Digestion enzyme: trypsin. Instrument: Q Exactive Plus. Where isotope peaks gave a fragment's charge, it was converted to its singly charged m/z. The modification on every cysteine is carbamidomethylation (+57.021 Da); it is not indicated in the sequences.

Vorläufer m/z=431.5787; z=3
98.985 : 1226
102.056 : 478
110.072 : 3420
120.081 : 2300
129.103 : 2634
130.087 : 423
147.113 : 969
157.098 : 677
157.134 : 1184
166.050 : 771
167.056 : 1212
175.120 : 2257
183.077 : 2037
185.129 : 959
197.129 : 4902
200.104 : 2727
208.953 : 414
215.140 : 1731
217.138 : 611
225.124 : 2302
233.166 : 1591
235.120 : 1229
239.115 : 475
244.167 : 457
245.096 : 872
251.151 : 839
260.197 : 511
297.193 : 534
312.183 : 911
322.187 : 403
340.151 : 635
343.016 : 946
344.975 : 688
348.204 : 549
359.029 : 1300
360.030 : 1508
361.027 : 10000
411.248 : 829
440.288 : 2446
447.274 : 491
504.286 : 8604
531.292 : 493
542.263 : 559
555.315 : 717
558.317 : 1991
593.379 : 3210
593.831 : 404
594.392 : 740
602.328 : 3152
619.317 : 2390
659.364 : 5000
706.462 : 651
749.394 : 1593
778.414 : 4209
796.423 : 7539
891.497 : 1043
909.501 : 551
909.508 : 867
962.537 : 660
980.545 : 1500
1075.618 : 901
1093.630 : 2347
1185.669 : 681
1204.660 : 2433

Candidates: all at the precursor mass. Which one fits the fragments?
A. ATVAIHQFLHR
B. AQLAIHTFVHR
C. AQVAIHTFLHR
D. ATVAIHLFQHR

B
Matched b and y ion counts: 2 for A, 10 for B, 4 for C and 2 for D.

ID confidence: 0.99
Peak assignments:
  796.42 y6
  659.36 y5
  778.41 y6-H2O
  110.07 H immonium
  200.10 b2
  1204.66 y10-NH3
  1093.63 y9
  120.08 F immonium
  175.12 y1
  183.08 b2-NH3
  558.32 y4
  980.55 y8
  891.50 y7-H2O
  312.18 y2
  1075.62 y9-H2O
  909.51 y7
  411.25 y3
  962.54 y8-H2O
  322.19 internal AIH